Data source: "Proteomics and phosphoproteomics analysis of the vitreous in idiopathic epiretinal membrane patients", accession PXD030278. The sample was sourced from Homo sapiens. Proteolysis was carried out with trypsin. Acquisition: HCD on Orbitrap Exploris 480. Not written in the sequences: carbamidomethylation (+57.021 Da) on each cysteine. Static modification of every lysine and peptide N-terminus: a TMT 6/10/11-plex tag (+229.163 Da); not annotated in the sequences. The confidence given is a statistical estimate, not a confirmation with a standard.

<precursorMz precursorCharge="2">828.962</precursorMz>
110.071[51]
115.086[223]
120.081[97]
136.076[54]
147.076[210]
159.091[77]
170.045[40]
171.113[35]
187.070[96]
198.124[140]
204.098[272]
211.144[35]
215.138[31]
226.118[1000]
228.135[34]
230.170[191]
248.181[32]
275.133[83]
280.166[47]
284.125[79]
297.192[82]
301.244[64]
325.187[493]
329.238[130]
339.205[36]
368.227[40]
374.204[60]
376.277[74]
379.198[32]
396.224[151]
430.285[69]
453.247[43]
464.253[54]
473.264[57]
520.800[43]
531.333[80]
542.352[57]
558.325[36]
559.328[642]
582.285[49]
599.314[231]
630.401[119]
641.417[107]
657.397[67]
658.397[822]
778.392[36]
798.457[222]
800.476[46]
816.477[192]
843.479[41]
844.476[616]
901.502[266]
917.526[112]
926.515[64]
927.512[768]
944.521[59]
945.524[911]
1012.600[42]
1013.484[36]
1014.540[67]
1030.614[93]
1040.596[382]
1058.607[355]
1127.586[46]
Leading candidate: VTEVWTLPQVAGQ - 99%
Molecular formula: C73[13C]4H122N17[15N]O22
Share of listed intensity explained: 80%
Bond coverage: 11 of 12
Protein match: Retinol-binding protein 3 (RBP3, P10745)
Protein's organism: Homo sapiens
Measured neutral mass: 1655.909 Da
Ion assignments: 147.076 y1 +Q; 204.098 y2 +G; 275.133 y3 +A; 374.204 y4 +V; 599.314 y6 +PQ; 329.238 b1 +V; 430.285 b2 +T; 559.328 b3 +E; 658.397 b4 +V; 844.476 b5 +W; 945.524 b6 +T; 1058.607 b7 +L; 187.070 y2-NH3; 582.285 y6-NH3; 927.512 b6-H2O; 1040.596 b7-H2O; 301.244 a1; 531.333 a3; 630.401 a4; 816.477 a5; 917.526 a6; 1030.614 a7; 171.113 internal-VA; 198.124 internal-PQ-CO; 211.144 internal-LP; 215.138 internal-TL; 226.118 internal-PQ; 228.135 internal-QV; 325.187 internal-PQV; 339.205 internal-LPQ; 396.224 internal-PQVA; 453.247 internal-PQVAG; 159.091 W immonium; 230.170 intact tag